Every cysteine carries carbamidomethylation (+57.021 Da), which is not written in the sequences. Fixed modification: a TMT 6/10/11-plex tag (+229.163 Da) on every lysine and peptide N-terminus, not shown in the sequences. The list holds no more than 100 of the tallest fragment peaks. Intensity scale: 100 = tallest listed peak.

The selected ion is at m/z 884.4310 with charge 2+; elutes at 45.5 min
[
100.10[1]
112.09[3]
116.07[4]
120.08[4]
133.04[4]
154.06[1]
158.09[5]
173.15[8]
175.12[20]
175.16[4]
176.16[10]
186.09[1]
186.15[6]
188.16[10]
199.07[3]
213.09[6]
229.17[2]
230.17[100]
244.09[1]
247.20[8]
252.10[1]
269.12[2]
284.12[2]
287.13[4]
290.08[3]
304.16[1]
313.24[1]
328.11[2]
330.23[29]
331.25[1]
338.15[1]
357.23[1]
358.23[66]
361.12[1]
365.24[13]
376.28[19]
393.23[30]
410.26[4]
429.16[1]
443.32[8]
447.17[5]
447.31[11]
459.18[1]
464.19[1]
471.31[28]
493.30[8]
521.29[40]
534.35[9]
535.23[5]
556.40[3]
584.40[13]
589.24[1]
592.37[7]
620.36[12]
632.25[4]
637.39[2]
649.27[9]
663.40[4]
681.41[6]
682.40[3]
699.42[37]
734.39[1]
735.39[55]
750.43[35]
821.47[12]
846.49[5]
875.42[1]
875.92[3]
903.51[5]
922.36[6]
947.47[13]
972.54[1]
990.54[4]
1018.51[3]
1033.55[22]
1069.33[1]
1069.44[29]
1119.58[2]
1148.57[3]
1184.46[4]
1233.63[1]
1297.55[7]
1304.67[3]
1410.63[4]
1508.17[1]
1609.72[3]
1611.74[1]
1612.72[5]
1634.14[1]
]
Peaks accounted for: {"y1": 175.12, "y2": 304.16, "y3": 464.19, "y4": 535.23, "y5": 649.27, "y8": 922.36, "y9": 1069.44, "y10": 1184.46, "y11": 1297.55, "y12": 1410.63, "b1": 358.23, "b2": 471.31, "b3": 584.40, "b4": 699.42, "b5": 846.49, "b6": 903.51, "b7": 990.54, "b8": 1119.58, "b9": 1233.63, "b10": 1304.67, "y1-NH3": 158.09, "y2-NH3": 287.13, "y3-NH3": 447.17, "y5-NH3": 632.25, "b4-H2O": 681.41, "b4-NH3": 682.40, "b7-H2O": 972.54, "a1": 330.23, "a2": 443.32, "a3": 556.40, "precursor-H2O 2+": 875.42, "precursor-NH3 2+": 875.92, "internal-ACE": 361.12, "R-NH3 immonium": 112.09, "F immonium": 120.08, "C(cam) immonium": 133.04, "cleaved tag": 230.17}
Likeliest peptide: QLLDFGSENACER
Estimated probability: 0.99
Monoisotopic mass: 1766.8460 Da | Backbone bonds with an ion: 12 of 12 | Precursor neutral mass: 1766.847 Da

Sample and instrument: The material is from Mus musculus. Experimental condition: strain: C57BL/6 background; material: tibialis anterior muscle; health: mixed: healthy and Duchenne muscular dystrophy models; time: 80 weeks of age; multiplexed genotypes: wild type, mdx, mdx52 (3 mice each); fraction: IEF fraction 25. Protease for the digest: trypsin. Fragmentation was carried out by HCD, with Q Exactive as the instrument.